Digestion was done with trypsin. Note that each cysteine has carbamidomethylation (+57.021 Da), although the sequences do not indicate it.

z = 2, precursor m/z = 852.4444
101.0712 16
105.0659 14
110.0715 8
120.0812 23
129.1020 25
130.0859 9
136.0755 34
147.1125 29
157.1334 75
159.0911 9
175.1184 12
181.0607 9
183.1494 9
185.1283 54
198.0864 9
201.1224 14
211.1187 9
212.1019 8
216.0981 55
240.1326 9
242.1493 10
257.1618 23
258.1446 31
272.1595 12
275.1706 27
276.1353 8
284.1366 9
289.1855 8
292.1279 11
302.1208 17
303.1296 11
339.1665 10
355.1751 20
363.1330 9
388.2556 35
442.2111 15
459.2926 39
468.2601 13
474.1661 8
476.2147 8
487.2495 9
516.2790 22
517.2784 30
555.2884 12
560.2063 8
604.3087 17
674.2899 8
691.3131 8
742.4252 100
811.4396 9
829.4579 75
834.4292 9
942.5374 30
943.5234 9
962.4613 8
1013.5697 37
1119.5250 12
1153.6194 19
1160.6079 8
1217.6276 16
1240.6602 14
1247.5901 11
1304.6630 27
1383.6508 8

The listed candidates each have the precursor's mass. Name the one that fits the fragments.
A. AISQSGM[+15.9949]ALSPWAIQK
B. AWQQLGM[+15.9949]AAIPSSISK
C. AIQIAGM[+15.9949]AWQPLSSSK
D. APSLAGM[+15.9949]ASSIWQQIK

(A)
Tally of matched b and y ions: 16 for A, 1 for B, 2 for C and 3 for D.

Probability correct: 99%
Annotation:
101.0712 immonium Q
129.1020 y1-18
130.0859 y1-17
147.1125 y1
157.1334 a2
159.0911 immonium W
185.1283 b2
198.0864 internal SQ-18
201.1224 internal IS
216.0981 internal SQ
242.1493 internal IQ
257.1618 y2-18
258.1446 y2-17
272.1595 b3
275.1706 y2
284.1366 internal PW
303.1296 internal SQS
355.1751 internal PWA
363.1330 internal SGM[+15.9949]A
388.2556 y3
459.2926 y4
468.2601 internal PWAI
487.2495 b5
674.2899 b7-17
691.3131 b7
742.4252 y6
811.4396 y7-18
829.4579 y7
942.5374 y8
962.4613 b10
1013.5697 y9
1160.6079 y10
1217.6276 y11
1240.6602 y12-64
1304.6630 y12